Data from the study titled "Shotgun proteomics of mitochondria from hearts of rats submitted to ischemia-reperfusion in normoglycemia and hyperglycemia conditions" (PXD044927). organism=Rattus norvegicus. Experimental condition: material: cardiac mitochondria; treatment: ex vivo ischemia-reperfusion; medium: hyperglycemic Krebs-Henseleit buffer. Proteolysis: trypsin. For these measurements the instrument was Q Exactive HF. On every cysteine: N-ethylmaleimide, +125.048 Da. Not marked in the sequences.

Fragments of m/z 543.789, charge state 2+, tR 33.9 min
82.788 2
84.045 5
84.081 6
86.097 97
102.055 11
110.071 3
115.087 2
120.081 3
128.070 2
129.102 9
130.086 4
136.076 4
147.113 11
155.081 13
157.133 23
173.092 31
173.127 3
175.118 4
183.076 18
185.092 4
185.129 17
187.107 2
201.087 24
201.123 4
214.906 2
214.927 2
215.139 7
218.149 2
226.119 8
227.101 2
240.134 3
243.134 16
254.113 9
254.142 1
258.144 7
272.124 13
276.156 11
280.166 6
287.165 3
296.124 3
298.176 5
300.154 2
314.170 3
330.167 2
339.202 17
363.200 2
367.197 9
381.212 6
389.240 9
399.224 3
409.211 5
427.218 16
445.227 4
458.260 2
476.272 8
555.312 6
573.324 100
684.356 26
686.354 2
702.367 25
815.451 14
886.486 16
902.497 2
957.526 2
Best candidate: EAALEPSLEK (0.99)
Modified residues: none; Calculated mass: 1085.5605 Da; Bond coverage: 9 of 9; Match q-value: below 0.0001; From protein: Growth hormone-inducible transmembrane protein (Ghitm, Q5XIA8); Position in protein: 65-74; Organism: Rattus norvegicus; Observed mass: 1085.563 Da; Order not shown by the fragments: none
Matched peaks:
84.045 → immonium E-H2O
84.081 → immonium K-NH3
86.097 → immonium L/I
102.055 → a1
129.102 → y1-H2O
130.086 → y1-NH3
147.113 → y1
157.133 → internal-AL-CO
173.092 → a2
173.127 → internal-SL-CO
183.076 → b2-H2O
185.092 → internal-PS
185.129 → internal-AL
201.087 → b2
201.123 → internal-SL
215.139 → internal-LE-CO
227.101 → internal-EP
243.134 → internal-LE
254.113 → b3-H2O
258.144 → y2-H2O
272.124 → b3
276.156 → y2
280.166 → internal-PSL-H2O
287.165 → y5^2+
298.176 → internal-PSL
314.170 → internal-ALE
330.167 → internal-SLE
367.197 → b4-H2O
389.240 → y3
399.224 → y7-H2O^2+
427.218 → internal-LEPS
458.260 → y4-H2O
476.272 → y4
555.312 → y5-H2O
573.324 → y5
684.356 → y6-H2O
702.367 → y6
815.451 → y7
886.486 → y8
957.526 → y9